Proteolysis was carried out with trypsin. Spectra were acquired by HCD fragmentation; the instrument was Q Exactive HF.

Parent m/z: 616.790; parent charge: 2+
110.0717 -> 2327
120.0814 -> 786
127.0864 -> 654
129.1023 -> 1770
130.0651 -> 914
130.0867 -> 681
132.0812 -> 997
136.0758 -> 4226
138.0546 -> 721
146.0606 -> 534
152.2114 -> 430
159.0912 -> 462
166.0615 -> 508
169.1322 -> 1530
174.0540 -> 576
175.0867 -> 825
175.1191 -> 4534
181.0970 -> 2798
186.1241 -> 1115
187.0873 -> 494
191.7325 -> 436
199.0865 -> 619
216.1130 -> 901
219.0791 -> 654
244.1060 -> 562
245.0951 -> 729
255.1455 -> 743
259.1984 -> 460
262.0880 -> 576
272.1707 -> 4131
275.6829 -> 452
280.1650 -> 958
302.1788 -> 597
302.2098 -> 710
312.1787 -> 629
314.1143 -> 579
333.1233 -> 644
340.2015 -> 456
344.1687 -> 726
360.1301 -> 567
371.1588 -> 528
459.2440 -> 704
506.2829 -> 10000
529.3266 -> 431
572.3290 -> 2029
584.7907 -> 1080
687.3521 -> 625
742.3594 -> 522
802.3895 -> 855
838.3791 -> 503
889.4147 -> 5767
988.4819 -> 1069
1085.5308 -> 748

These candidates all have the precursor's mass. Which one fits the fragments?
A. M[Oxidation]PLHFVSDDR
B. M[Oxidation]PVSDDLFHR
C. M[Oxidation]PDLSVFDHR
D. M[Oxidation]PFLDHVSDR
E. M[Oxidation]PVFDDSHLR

Answer: B

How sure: near certain
Annotated peaks: H immonium 110.07, F immonium 120.08, y1 175.12, b2-CH4SO 181.10, b2 245.10, b3-CH4SO 280.17, y2 312.18, b3 344.17, y3 459.24, y4 572.33, prec-CH4SO 2+ 584.79, y5 687.35, y6 802.39, y7 889.41, y8 988.48, y9 1085.53